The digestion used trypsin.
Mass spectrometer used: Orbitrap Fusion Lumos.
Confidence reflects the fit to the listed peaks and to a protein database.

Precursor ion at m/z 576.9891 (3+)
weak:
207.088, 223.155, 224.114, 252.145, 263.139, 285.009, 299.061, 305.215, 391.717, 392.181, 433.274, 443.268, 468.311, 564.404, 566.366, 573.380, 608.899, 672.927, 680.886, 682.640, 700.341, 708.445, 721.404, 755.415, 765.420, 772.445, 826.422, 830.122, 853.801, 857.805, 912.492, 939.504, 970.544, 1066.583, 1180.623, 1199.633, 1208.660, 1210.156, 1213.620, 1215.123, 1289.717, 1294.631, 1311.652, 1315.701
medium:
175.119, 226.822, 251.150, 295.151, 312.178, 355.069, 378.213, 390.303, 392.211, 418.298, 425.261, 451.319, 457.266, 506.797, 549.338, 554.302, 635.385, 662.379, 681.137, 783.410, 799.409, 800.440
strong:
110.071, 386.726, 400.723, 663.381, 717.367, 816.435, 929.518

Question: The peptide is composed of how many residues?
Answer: Its length is 11 residues.

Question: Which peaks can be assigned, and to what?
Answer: 175.119: y1 +R | 312.178: y2 +H | 425.261: y3 +L | 554.302: y4 +E | 717.367: y5 +Y | 816.435: y6 +V | 929.518: y7 +L | 1066.583: y8 +H | 1180.623: y9 +N | 1311.652: y10 +M | 418.298: b1 +[TMTpro]-I | 549.338: b2 +M | 663.381: b3 +N | 800.440: b4 +H | 400.723: b4(2+) | 457.266: b5(2+) +L | 506.797: b6(2+) +V | 295.151: y2-NH3 | 700.341: y5-NH3 | 799.409: y6-NH3 | 912.492: y7-NH3 | 1294.631: y10-NH3 | 783.410: b4-NH3 | 391.717: b4-H2O(2+) | 392.211: b4-NH3(2+) | 390.303: a1 | 635.385: a3 | 772.445: a4 | 223.155: HL-CO internal | 251.150: HL internal | 263.139: VY internal | 392.181: VYE internal | 110.071: imm. H | 305.215: intact tag

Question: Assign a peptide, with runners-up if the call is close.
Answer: [TMTpro]-IMNHLVYELHR (very high, 99%)

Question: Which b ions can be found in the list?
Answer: b1, b2, b3, b4, b5 and b6.